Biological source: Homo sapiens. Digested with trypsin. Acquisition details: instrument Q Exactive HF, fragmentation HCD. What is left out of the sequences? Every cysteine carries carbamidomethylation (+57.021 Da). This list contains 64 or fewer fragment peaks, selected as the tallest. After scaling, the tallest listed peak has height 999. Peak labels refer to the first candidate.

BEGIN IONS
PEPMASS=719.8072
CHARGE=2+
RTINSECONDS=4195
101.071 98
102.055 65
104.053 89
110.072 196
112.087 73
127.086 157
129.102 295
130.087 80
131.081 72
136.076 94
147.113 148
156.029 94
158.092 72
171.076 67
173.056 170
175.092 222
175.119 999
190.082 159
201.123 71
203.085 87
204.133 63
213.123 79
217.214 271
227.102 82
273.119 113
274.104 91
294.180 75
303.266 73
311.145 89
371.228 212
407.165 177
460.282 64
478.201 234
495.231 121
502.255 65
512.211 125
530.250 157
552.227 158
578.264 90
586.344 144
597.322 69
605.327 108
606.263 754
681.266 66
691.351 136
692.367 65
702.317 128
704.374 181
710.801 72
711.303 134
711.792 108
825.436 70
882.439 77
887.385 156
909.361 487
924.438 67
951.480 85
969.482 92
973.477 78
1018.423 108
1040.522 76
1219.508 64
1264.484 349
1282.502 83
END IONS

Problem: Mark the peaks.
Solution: 175.12 is y1 +R | 552.23 is y4 +MMD | 681.27 is y5 +E | 909.36 is y7 +PM | 203.09 is b2 +AM | 530.25 is b5 +GNR | 887.39 is b8 +PME | 1018.42 is b9 +M | 1264.48 is b11 +MD | 158.09 is y1-NH3 | 273.12 is y2-NH3 | 1219.51 is y10-NH3 | 175.09 is a2 | 502.26 is a5 | 710.80 is parent-H2O++ | 102.06 is Imm-E | 104.05 is Imm-M | 112.09 is Imm-R-NH3

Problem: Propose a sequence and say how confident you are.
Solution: AMGNRPMEMMDR
Certainty: very strong